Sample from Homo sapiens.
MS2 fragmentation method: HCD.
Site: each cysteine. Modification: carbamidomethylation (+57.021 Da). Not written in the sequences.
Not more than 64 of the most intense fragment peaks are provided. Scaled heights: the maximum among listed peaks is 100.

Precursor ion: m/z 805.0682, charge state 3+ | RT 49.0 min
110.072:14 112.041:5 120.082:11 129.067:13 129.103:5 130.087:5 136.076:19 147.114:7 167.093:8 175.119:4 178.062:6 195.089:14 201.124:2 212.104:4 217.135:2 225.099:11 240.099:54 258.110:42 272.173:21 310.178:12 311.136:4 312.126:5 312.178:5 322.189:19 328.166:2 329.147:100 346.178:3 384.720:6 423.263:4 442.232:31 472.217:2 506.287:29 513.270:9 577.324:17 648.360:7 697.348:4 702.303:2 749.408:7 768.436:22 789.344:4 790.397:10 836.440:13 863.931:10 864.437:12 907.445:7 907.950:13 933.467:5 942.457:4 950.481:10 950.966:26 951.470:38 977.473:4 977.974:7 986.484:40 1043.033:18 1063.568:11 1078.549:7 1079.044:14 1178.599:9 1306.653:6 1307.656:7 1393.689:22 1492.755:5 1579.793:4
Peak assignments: 175.119: y1, 272.173: y2, 506.287: y4, 577.324: y5, 648.360: y6, 749.408: y7, 836.440: y8, 950.481: y9, 1063.568: y10, 1178.599: y11, 1306.653: y12, 1393.689: y13, 697.348: y13 2+, 1492.755: y14, 1579.793: y15, 790.397: y15 2+, 863.931: y16 2+, 907.445: y17 2+, 950.966: y18 2+, 986.484: y19 2+, 1043.033: y20 2+, 1078.549: y21 2+, 258.110: b2, 329.147: b3, 442.232: b4, 513.270: b5, 933.467: y9-NH3, 942.457: y18-NH3 2+, 977.473: y19-H2O 2+, 977.974: y19-NH3 2+, 240.099: b2-H2O, 311.136: b3-H2O, 110.072: imm(H), 120.082: imm(F), 864.437: y16 2+ M+1, 907.950: y17 2+ M+1, 951.470: y18 2+ M+1, 1079.044: y21 2+ M+1, 1307.656: y12 M+1
Match: [+42.0106]-SQALASSFSVSQDLNSTAAPHPR (99%)
Mods: acetylation on the N-terminus
Monoisotopic mass: 2412.1670 Da
Backbone bonds with an ion: 20 of 22
Species: Homo sapiens
Measured neutral mass: 2412.183 Da